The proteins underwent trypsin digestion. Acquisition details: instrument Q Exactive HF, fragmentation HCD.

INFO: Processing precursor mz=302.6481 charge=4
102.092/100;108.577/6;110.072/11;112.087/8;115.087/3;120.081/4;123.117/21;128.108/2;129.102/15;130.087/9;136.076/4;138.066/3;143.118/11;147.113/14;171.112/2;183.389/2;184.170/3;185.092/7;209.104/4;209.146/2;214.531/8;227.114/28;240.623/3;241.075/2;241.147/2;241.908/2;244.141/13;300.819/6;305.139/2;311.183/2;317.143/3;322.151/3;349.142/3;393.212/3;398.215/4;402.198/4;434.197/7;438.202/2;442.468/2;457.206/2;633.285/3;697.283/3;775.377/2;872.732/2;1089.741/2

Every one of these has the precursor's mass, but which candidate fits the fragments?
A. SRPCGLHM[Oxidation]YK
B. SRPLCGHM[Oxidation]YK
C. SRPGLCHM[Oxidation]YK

Best fit: C
The matched b and y ions number 5 for A, 5 for B and 7 for C.

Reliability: 0.99
Matched peaks: 110.072: Imm-H, 112.087: Imm-R-NH3, 129.102: y1-H2O, 130.087: y1-NH3, 136.076: Imm-Y, 147.113: y1, 227.114: b2-NH3, 244.141: b2, 311.183: int RPG, 317.143: y5-CH4SO++, 322.151: y8+++, 349.142: y5++, 393.212: y3-CH4SO, 398.215: b4, 402.198: y7-CH4SO++, 434.197: y7++, 633.285: y5-CH4SO, 697.283: y5